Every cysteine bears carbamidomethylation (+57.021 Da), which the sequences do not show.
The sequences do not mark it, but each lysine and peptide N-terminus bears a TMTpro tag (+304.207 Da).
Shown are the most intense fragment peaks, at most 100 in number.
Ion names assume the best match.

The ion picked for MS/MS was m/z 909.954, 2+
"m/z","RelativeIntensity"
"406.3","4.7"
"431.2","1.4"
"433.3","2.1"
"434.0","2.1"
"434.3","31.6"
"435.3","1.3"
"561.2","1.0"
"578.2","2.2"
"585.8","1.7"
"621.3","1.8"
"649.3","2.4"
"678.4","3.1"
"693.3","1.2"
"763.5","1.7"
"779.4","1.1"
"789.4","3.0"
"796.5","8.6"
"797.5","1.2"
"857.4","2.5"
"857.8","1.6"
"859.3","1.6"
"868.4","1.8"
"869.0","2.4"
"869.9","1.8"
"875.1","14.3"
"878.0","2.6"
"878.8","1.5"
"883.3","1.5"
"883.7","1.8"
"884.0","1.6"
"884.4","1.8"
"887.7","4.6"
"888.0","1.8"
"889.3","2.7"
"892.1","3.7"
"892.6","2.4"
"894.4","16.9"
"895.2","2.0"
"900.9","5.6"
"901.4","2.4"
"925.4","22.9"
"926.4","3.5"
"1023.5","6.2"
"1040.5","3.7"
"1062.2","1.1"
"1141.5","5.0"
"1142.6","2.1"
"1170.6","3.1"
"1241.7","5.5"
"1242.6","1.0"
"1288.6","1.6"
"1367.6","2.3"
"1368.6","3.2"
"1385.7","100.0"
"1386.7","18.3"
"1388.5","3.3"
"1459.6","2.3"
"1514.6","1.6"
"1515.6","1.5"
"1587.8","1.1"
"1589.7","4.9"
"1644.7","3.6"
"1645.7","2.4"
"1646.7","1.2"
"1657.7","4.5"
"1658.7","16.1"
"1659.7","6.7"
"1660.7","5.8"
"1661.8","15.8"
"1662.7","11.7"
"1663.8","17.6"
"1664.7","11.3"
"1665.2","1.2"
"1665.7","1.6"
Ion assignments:
y12: 1385.7
b1: 434.3
y8: 925.4
y12+i: 1386.7
b5: 894.4
y7: 796.5
prec-H2O^2: 900.9
b8: 1241.7
y10: 1141.5
a1: 406.3
y9: 1040.5
b12: 1644.7
y8+i: 926.4
b9: 1388.5
y12-NH3: 1368.6
b7: 1170.6
b3: 678.4
y6: 649.3
b12+i: 1645.7
y12-H2O: 1367.6
b10: 1459.6
y5: 578.2
y4: 431.2
b1+i: 435.3
y7+i: 797.5
b8+i: 1242.6
Candidates, best first:
1) EPFTDEFAFANAR	secure, 99%
Modified residues: only the fixed ones | Formula: C77[13C]7H120N18[15N]2O25 | Intensity explained: 58% | Cleavages seen: 10 of 12 | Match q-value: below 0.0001 | Measured neutral mass: 1817.893 Da

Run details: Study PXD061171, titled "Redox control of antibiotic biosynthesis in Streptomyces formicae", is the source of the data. Sample organism: Streptomyces formicae. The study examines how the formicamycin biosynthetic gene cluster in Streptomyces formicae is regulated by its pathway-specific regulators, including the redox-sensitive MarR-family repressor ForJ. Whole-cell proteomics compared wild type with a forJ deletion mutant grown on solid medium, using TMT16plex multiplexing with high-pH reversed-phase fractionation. Recorded for this sample: material: whole-cell biomass; medium: SFM agar; time: 5 days growth. The protease used was trypsin. The measurements used Orbitrap Eclipse as the mass spectrometer and CID for fragmentation. Fragment tolerance: 0.5 m/z.